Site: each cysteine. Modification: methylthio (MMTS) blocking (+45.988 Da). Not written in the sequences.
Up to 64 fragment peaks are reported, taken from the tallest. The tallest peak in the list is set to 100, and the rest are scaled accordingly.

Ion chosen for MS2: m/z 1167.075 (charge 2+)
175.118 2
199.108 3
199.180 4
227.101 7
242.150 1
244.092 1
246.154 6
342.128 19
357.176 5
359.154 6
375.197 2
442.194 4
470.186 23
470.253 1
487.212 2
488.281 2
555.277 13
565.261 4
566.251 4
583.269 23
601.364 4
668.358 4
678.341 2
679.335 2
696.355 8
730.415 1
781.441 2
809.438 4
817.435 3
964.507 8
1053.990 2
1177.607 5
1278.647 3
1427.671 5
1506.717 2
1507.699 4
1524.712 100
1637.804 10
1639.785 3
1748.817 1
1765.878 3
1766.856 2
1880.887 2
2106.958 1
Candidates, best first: {"LLPEDQLPCTNVFSEILEAR": 0.99}
PTMs: only the fixed ones; Molecular formula: C102H165N25O33S2; Share of listed intensity explained: 88%; Bonds covered: 16 of 19; From protein: Mitofusin FZO1 (FZO1, P38297); Position in protein: 212-231; Observed mass: 2332.135 Da
Fragment assignments: 175.12 = y(1), 199.11 = PE-CO internal, 199.18 = a(2), 227.10 = PE internal, 242.15 = QL internal, 244.09 = DQ internal, 246.15 = y(2), 342.13 = PED internal, 357.18 = DQL internal, 375.20 = y(3), 470.19 = PEDQ internal, 488.28 = y(4), 583.27 = PEDQL internal, 601.36 = y(5), 668.36 = a(6), 678.34 = b(6)-H2O, 679.34 = b(6)-NH3, 696.36 = b(6), 730.42 = y(6), 781.44 = a(7), 809.44 = b(7), 817.44 = y(7), 964.51 = y(8), 1053.99 = y(18) 2+, 1177.61 = y(10), 1278.65 = y(11), 1427.67 = y(12), 1506.72 = y(13)-H2O, 1507.70 = y(13)-NH3, 1524.71 = y(13), 1637.80 = y(14), 1748.82 = y(15)-NH3, 1765.88 = y(15), 1880.89 = y(16), 2106.96 = y(18)

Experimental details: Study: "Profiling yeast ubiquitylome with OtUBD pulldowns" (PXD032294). Organism: Saccharomyces cerevisiae. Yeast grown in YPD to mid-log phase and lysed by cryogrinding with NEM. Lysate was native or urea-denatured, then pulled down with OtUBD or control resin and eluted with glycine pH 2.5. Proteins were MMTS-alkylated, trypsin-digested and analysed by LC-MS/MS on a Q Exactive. Sample details: material: whole cell lysate, affinity pulldown eluate; medium: YPD; time: mid-exponential phase. Digestion protease: trypsin. MS instrument: Q Exactive.